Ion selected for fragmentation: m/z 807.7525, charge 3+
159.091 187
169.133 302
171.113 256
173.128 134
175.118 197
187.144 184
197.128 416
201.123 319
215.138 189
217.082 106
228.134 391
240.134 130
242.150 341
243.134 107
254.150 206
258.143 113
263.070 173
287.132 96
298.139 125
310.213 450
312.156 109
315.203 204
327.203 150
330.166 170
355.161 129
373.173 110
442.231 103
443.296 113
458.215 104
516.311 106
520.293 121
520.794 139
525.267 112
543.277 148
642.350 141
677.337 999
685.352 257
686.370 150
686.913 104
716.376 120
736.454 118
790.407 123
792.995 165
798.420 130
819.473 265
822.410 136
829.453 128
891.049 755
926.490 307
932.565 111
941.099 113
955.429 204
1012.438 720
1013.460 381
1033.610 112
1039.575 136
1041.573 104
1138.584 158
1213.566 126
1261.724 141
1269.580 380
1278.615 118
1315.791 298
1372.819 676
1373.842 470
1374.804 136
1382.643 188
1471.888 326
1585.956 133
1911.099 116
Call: IQVSDAAIQLLGSLGYDPNYGAR
Est. probability: 0.99
Lower-ranked matches: none
Precursor mass error: +0.9 ppm | Bonds covered: 11 of 22 | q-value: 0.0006 | Neutral mass: 2420.236 Da | Residues the ladder does not order: I1-Q2, V3-D5, G12-L14, Y16-D17, P18-A22
Labelled peaks: y1 +R at 175.118 | y6 at 677.337 | y8 +YD at 955.429 | y9 +G at 1012.438 | y12 +GSL at 1269.580 | y13 +L at 1382.643 | b2 +IQ at 242.150 | b5 +VSD at 543.277 | b7 +AA at 685.352 | b8 +I at 798.420 | b9 +Q at 926.490 | b10 +L at 1039.575 | b5-H2O at 525.267 | int LGS-H2O at 240.134 | int LGS at 258.143 | int VSDA at 373.173

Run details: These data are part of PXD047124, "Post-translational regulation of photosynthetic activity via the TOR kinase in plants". The sample comes from Nicotiana benthamiana. Conditions of this sample: material: leaf; treatment: biotin labelling; time: 30 min; extract: streptavidin enrichment of biotinylated proteins. Protein digestion was performed with trypsin. Instrument: Q Exactive (fragmentation by HCD).